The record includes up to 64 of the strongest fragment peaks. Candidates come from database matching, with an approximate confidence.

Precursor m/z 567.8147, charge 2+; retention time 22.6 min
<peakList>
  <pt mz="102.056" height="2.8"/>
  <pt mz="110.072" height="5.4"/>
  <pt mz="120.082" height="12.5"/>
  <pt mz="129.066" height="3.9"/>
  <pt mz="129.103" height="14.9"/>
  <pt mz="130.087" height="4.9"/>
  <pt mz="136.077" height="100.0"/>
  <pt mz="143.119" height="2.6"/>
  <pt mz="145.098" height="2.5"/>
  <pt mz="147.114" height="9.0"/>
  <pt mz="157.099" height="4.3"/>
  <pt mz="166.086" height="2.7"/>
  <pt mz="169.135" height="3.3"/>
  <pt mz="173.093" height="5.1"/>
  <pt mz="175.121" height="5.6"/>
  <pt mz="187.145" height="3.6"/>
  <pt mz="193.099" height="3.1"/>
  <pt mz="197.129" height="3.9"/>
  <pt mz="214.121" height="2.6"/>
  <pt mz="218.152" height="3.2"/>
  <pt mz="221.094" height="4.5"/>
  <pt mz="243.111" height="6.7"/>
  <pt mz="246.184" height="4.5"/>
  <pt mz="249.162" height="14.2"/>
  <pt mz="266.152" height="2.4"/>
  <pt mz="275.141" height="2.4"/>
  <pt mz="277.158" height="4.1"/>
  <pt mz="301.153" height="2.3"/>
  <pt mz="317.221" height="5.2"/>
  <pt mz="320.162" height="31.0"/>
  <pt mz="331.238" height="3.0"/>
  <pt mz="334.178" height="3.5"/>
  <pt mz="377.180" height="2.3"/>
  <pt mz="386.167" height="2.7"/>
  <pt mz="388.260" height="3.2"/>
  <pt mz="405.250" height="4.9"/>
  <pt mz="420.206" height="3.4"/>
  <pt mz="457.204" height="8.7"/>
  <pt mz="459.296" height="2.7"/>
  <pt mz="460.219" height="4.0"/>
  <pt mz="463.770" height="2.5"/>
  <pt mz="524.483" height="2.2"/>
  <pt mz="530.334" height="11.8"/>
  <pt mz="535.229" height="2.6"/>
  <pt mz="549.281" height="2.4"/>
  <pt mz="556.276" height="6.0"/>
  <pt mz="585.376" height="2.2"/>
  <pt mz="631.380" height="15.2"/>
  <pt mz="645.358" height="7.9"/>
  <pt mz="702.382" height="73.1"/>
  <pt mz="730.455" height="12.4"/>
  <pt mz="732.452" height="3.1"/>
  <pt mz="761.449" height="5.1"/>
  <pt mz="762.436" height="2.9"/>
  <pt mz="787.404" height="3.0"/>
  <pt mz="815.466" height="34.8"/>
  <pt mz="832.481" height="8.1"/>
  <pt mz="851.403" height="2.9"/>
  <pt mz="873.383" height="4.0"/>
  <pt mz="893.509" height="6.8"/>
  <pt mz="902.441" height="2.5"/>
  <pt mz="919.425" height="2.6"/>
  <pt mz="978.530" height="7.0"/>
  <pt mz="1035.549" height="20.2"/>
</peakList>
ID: VGYLGDAAAAVK (99%)
Precursor error: +6.0 ppm; Backbone bonds with an ion: 11 of 11; Protein match: ABC transporter ATP-binding protein (C3Y92_12095, A0A4P6HLA4); Observed mass: 1133.615 Da; Residues whose order the peaks leave open: none
Peak labels: {"147.11": "y1", "246.18": "y2", "317.22": "y3", "388.26": "y4", "459.30": "y5", "530.33": "y6", "645.36": "y7", "702.38": "y8", "815.47": "y9", "978.53": "y10", "1035.55": "y11", "157.10": "b2", "320.16": "b3", "130.09": "y1-NH3", "129.10": "a2", "193.10": "int(GY-CO)", "214.12": "int(AAA)", "221.09": "int(GY)", "249.16": "int(YL-CO)", "277.16": "int(YL)", "334.18": "int(GYL)", "136.08": "imm Y"}

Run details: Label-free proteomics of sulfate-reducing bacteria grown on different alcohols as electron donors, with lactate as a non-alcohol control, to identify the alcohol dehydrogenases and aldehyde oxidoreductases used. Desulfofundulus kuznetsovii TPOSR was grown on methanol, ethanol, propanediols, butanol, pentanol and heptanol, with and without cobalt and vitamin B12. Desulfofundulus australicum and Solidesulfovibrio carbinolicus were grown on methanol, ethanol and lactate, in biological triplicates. Peptides were produced with trypsin as the protease. Acquisition: HCD on Orbitrap Exploris 480.